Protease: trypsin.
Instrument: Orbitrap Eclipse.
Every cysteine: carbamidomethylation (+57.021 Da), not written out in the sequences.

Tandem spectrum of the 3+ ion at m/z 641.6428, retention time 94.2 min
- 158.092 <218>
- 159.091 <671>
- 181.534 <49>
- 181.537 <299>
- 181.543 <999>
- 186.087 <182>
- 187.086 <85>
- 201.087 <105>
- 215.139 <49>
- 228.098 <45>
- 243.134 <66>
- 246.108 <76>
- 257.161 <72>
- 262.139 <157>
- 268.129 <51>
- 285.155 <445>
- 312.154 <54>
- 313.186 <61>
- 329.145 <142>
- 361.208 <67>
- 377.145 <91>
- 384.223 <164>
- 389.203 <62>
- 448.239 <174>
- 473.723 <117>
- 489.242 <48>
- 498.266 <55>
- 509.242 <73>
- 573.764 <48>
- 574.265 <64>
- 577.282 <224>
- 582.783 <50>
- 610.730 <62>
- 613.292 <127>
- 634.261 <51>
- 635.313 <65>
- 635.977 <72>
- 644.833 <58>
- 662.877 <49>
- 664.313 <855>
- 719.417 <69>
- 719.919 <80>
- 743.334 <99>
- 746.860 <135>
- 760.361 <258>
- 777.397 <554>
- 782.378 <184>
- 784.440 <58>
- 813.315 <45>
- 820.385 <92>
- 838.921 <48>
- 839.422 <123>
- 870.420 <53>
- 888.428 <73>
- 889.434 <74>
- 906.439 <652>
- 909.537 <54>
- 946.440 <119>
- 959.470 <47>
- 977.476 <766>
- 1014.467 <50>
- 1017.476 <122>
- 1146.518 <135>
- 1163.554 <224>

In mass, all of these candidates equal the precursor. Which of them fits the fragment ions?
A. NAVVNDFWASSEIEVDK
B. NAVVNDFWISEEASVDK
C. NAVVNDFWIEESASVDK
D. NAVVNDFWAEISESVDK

Which one? D, NAVVNDFWAEISESVDK.

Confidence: 99%
Ions assigned: 262.14 -> y2+ +DK; 361.21 -> y3+ +V; 448.24 -> y4+ +S; 577.28 -> y5+ +E; 664.31 -> y6+ +S; 777.40 -> y7+ +I; 389.20 -> y7++; 906.44 -> y8+ +E; 977.48 -> y9+ +A; 489.24 -> y9++; 1163.55 -> y10+ +W; 186.09 -> b2+ +NA; 285.16 -> b3+ +V; 384.22 -> b4+ +V; 498.27 -> b5+ +N; 613.29 -> b6+ +D; 760.36 -> b7+ +F; 946.44 -> b8+ +W; 1017.48 -> b9+ +A; 1146.52 -> b10+ +E; 888.43 -> y8-H2O+; 959.47 -> y9-H2O+; 573.76 -> y10-NH3++; 268.13 -> b3-NH3+; 743.33 -> b7-NH3+; 158.09 -> a2+; 257.16 -> a3+; 201.09 -> AE internal; 215.14 -> EI-CO internal; 243.13 -> EI internal; 313.19 -> VVN internal; 329.15 -> VND internal; 377.15 -> NDF internal; 159.09 -> W immonium; 574.27 -> y10-NH3++ M+1; 889.43 -> y8-H2O+ M+1